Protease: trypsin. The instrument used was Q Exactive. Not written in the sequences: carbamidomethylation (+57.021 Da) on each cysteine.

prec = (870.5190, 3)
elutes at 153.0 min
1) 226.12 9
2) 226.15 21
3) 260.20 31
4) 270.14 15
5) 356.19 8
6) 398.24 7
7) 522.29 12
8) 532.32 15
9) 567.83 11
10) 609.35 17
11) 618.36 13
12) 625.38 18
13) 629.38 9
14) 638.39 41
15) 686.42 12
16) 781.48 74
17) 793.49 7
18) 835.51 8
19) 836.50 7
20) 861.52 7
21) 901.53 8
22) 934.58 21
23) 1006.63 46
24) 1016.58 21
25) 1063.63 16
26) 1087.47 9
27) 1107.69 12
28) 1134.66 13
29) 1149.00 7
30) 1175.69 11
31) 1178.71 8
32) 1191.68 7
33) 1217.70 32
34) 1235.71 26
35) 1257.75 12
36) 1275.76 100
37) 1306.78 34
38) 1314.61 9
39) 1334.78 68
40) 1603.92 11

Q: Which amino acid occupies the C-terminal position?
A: Lysine, K.

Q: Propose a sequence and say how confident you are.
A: GVAGALRPLVQ[Deamidated]ATVPATPKPPVLDLK, 99%

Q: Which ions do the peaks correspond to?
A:
226.15	int PK
260.20	y2
270.14	int PAT
356.19	b5
398.24	int ATPK
522.29	int PPVLD
532.32	b11++
567.83	b12++
609.35	b13-H2O++
618.36	b13++
625.38	b7
629.38	y12-H2O++
638.39	y12++
781.48	y7
835.51	b9
934.58	b10
1006.63	y9
1063.63	b11
1107.69	y10
1134.66	b12
1175.69	b24++
1178.71	y11
1217.70	b13-H2O
1235.71	b13
1257.75	y12-H2O
1275.76	y12
1306.78	a14
1334.78	b14
1603.92	b17

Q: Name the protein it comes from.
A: Cytochrome b-c1 complex subunit Rieske, mitochondrial (LOC700087, G7NLE4, Macaca mulatta), residues 21 to 46; the same sequence is also encoded elsewhere (other genes: 1).